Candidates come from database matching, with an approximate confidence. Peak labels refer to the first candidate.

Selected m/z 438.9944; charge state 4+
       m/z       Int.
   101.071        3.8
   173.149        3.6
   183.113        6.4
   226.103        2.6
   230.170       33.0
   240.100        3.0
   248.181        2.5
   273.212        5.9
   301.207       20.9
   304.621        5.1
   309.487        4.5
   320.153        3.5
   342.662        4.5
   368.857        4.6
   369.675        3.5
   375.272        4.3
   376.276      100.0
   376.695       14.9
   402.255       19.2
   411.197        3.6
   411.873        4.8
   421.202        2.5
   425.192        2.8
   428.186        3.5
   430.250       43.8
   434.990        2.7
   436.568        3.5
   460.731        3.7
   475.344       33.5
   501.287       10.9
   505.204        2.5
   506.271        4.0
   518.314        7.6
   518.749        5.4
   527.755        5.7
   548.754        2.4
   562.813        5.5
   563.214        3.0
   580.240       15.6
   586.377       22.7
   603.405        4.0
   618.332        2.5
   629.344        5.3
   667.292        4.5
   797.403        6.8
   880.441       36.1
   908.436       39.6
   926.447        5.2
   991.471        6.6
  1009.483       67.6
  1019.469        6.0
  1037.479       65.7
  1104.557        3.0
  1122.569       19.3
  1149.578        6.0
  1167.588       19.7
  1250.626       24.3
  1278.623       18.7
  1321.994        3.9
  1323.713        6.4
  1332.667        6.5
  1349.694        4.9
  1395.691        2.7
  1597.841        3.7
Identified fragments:
376.28: y1
1009.48: a7
1037.48: b7
430.25: b2
475.34: y2
230.17: intact tag
1250.63: a9
586.38: y3-NH3
301.21: b1
402.26: a2
1278.62: b9
501.29: b3
1323.71: y9
1019.47: b7-H2O
273.21: a1
562.81: y7++
629.34: b4
506.27: y6++
603.41: y3
101.07: immonium Q
618.33: y8-NH3++
Best match: [TMT6plex]-AEAQLQELQVK[TMT6plex] and a calcium ion in place of two protons (+37.947 Da), position not fixed by the fragments 90%
Protein: Myosin-9 (MYH9, Q258K2)
Taxon: Canis lupus
Observed mass: 1751.948 Da

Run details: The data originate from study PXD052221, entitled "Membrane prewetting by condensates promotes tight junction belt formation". Derived from Canis lupus familiaris. The sample: strain: MDCK-II. Cleaved with trypsin. Acquisition instrument: Orbitrap Fusion Lumos.